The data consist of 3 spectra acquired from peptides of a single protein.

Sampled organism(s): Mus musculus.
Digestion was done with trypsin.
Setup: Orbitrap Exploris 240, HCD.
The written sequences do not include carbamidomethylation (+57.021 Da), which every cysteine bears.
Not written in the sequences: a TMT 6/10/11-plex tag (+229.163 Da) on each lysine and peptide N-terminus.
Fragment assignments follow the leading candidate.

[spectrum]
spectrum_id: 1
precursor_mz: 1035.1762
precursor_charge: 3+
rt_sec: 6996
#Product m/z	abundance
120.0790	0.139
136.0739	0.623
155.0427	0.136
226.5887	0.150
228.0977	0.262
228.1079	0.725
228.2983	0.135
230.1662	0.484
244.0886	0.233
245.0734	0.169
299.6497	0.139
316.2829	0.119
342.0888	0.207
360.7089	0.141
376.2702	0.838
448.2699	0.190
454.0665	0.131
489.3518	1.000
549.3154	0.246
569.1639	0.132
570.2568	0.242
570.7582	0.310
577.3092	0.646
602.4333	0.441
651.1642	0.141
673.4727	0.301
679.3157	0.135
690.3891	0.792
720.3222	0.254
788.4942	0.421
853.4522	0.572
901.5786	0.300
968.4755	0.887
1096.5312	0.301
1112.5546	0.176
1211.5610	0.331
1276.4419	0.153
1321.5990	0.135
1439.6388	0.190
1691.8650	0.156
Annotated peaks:
489.35	y2
968.48	b6
376.27	y1
690.39	b4
577.31	b3
136.07	imm(Y)
853.45	b5
230.17	whole tag
602.43	y3
788.49	y5
1211.56	b8
1096.53	b7
673.47	y4
901.58	y6
549.32	a3
244.09	int DQ
1439.64	b11
448.27	b2
245.07	int DE
120.08	imm(F)
Proposed peptides:
  AFELYDQDGNGYIDENELDALLK | high

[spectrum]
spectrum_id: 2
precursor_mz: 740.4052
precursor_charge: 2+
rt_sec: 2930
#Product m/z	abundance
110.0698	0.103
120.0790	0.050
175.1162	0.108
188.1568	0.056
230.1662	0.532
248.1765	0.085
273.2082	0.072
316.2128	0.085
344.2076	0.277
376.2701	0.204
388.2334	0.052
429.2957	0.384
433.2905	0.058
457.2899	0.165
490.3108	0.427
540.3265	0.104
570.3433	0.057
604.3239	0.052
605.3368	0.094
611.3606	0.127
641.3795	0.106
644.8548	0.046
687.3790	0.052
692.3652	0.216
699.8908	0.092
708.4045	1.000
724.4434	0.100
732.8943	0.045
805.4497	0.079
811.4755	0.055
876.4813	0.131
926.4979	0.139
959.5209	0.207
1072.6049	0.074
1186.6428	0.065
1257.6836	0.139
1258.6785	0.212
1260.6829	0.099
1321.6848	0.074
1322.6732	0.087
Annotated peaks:
708.40	p-CH4SO++
230.17	whole tag
490.31	y3
429.30	a2
344.21	b1
692.37	y5
959.52	y8-CH4SO
376.27	y1
457.29	b2
926.50	b7-CH4SO
876.48	y7
611.36	b4-CH4SO
540.33	b3-CH4SO
724.44	b5-CH4SO
605.34	y4
316.21	a1
805.45	y6
1072.60	y9-CH4SO
433.29	y2
811.48	b6-CH4SO
604.32	b3
Proposed peptides:
  NIM[+15.9949]ALSDGGK | high

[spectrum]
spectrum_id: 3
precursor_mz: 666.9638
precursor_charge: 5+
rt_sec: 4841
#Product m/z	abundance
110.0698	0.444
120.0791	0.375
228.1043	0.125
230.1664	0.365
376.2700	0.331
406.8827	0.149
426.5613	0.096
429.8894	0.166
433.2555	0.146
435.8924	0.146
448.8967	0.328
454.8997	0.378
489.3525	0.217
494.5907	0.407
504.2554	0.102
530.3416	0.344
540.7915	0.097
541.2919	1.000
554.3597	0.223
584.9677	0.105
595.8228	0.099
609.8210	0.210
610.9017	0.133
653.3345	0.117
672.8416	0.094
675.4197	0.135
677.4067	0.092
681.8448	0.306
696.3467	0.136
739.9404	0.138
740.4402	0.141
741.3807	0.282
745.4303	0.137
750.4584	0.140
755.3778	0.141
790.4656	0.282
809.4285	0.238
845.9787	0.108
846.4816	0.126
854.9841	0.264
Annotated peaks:
541.29	b5++
110.07	imm(H)
454.90	b8+++
120.08	imm(F)
230.17	whole tag
376.27	y1
681.84	b8++
790.47	y9++
854.98	y10++
554.36	y5++
489.35	y2
609.82	b6++
406.88	b6+++
435.89	b7+++
433.26	b3++
740.44	y8++ isotope
755.38	b9++
750.46	y4
739.94	y8++
675.42	y7++
610.90	y6++
846.48	y10-H2O++ isotope
653.33	b7++
845.98	y10-H2O++
672.84	b8-H2O++
Proposed peptides:
  KYDTDHSGFIETEELKNFLK | high

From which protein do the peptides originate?
Calbindin (Calb1, P12658).

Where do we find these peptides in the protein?
KYDTDHSGFIETEELKNFLK (109-128), AFELYDQDGNGYIDENELDALLK (194-216), NIMALSDGGK (237-246).

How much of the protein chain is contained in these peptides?
That is 53 of 261 residues, so 20%.